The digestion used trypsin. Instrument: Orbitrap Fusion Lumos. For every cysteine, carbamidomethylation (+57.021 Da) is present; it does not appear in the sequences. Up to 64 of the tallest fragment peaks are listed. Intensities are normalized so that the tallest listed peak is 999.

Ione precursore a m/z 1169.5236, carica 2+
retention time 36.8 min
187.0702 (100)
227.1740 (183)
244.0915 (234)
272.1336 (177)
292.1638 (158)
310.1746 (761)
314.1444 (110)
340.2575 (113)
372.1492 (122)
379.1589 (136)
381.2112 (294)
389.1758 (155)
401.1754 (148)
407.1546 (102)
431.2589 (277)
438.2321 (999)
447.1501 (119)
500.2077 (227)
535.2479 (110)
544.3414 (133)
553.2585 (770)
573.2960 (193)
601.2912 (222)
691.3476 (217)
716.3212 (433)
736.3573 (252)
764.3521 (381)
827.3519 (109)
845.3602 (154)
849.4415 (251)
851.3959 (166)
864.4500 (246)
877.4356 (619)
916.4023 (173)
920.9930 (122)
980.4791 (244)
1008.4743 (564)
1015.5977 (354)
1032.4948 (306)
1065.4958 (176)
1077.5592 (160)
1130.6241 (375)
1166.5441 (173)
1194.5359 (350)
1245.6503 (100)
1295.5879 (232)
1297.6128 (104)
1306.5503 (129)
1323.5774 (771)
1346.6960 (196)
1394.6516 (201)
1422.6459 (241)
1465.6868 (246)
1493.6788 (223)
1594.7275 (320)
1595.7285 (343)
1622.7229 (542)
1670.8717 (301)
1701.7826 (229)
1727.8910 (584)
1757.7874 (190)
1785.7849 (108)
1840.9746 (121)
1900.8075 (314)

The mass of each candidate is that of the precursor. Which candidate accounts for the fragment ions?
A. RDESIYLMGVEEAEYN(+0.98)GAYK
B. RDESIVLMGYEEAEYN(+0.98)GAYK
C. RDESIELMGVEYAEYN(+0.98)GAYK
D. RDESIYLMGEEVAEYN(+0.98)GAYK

D, that is, RDESIYLMGEEVAEYN(+0.98)GAYK. Matched b and y ions stand at 19 for A, 15 for B, 15 for C and 21 for D.

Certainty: very high, 99%
Fragment annotation:
y2	310.1746
y3	381.2112
y4	438.2321
y5	553.2585
y6	716.3212
y7	845.3602
y8	916.4023
b2	272.1336
b3	401.1754
b5	601.2912
b6	764.3521
b7	877.4356
b8	1008.4743
b9	1065.4958
b10	1194.5359
b11	1323.5774
b12	1422.6459
b13	1493.6788
b14	1622.7229
b15	1785.7849
b16	1900.8075
y2-H2O	292.1638
y7-H2O	827.3519
b11-NH3	1306.5503
a5	573.2960
a6	736.3573
a7	849.4415
a8	980.4791
a10	1166.5441
a11	1295.5879
a12	1394.6516
a13	1465.6868
a14	1594.7275
a15	1757.7874
internal GE	187.0702
internal N(+0.98)GA	244.0915
internal YN(+0.98)GA	407.1546
internal MGEE	447.1501
a14 iso1	1595.7285